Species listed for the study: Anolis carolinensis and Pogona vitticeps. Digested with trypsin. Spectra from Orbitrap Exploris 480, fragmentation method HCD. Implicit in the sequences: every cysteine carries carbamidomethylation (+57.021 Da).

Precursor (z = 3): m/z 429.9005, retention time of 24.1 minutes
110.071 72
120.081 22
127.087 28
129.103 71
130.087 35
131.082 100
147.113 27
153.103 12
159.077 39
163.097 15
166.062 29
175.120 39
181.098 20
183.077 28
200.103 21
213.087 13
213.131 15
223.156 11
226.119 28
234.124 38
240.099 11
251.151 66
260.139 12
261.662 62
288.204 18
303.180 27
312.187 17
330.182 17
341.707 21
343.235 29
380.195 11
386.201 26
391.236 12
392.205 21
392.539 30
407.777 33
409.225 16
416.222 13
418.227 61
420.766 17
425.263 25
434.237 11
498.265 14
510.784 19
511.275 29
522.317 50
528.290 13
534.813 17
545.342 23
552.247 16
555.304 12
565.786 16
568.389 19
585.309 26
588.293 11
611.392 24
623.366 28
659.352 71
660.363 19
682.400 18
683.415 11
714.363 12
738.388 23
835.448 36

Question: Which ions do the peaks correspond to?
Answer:
m/z 110.071: imm H
m/z 175.120: y1
m/z 213.131: y3++
m/z 223.156: a2
m/z 251.151: b2
m/z 261.662: y4++
m/z 288.204: y2
m/z 303.180: y5-H2O++
m/z 312.187: y5++
m/z 392.205: y10+++
m/z 392.539: y10+++ isotope
m/z 409.225: y7-H2O++
m/z 418.227: y7++
m/z 425.263: y3
m/z 522.317: y4
m/z 623.366: y5
m/z 738.388: y6
m/z 835.448: y7

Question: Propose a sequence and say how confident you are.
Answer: {"IHTTPDTPHIR": "99%"}